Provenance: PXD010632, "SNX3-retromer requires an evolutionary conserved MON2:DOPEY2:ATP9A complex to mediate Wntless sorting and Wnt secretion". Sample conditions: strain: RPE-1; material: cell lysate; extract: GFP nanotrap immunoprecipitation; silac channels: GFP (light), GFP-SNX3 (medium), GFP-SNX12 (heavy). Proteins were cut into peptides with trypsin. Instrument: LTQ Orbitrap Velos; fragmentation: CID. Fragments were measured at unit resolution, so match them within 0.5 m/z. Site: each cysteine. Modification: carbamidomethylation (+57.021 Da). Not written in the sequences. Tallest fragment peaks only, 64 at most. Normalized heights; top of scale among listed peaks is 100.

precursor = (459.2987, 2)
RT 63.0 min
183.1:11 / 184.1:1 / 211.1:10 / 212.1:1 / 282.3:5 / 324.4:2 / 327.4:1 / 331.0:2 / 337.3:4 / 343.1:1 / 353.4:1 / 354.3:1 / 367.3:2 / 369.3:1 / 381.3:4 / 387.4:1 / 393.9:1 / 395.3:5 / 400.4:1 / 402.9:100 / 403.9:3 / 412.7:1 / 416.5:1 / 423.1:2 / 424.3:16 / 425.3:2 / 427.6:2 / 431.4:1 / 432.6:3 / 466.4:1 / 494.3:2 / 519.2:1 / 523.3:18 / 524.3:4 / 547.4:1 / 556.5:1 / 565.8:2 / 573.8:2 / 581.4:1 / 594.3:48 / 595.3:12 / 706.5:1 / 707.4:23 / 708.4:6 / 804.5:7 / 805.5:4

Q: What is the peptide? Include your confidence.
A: IPIAVSGVR[Label:13C(6)]
P(correct): 99%
Other candidates: -

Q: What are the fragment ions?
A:
y3	337.3
y4	424.3
y5	523.3
y6	594.3
y7	707.4
y8	804.5
y8^2	402.9
b2	211.1
b3	324.4
b4	395.3
a2	183.1
y4 iso1	425.3
y5 iso1	524.3
y6 iso1	595.3
y7 iso1	708.4
y8 iso1	805.5